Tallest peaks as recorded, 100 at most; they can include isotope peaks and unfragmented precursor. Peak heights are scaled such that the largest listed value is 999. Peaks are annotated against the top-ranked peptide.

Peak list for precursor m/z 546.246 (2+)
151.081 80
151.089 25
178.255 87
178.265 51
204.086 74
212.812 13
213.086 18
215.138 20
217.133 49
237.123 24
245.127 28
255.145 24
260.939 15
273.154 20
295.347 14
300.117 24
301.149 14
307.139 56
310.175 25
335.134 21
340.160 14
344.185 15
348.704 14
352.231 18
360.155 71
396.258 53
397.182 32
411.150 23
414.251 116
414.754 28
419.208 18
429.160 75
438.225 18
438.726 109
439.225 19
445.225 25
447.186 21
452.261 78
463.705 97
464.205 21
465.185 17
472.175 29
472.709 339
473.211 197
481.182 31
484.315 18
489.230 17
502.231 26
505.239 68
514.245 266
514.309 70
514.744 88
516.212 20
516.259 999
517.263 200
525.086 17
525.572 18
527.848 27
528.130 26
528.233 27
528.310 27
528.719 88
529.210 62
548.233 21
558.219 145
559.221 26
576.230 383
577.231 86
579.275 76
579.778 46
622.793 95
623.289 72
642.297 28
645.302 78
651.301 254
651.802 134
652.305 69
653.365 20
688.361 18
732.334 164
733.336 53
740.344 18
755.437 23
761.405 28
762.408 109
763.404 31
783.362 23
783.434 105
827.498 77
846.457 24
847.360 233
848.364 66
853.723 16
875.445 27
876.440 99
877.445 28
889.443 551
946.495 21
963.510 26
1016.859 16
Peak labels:
y3	419.21
y4	516.26
y5	645.30
y6	732.33
y7	847.36
y8++	472.71
b2	245.13
b3	360.16
b4	447.19
b5	576.23
y4-CH4SO	452.26
y7-CH4SO	783.36
y8-H2O++	463.71
b5-H2O	558.22
a2	217.13
a5	548.23
prec-CH4SO++	514.25
internal-PD	213.09
internal-PDS	300.12
internal-PDSE	429.16
y8-H2O++ iso1	464.21
y8++ iso1	473.21
prec-CH4SO++ iso1	514.74
y4 iso1	517.26
b5-H2O iso1	559.22
b5 iso1	577.23
y6 iso1	733.34
y7 iso1	848.36
Rank 1: FPDSEPPRM[Oxidation]
Estimated confidence: 99%
Formula: C47H70N12O16S; Calculated mass: 1090.4753 Da; Explained intensity: 51%; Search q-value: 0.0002; Taxon: Homo sapiens; Measured neutral mass: 1090.477 Da

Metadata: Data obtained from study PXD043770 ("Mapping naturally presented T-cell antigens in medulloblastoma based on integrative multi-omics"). This sample is of Homo sapiens origin. The sample: material: brain tumor tissue; clinical group: medulloblastoma; extract: HLA class I immunoprecipitation (W6/32). No protease was used to prepare these peptides. Data were collected with CID fragmentation on Orbitrap Fusion Lumos.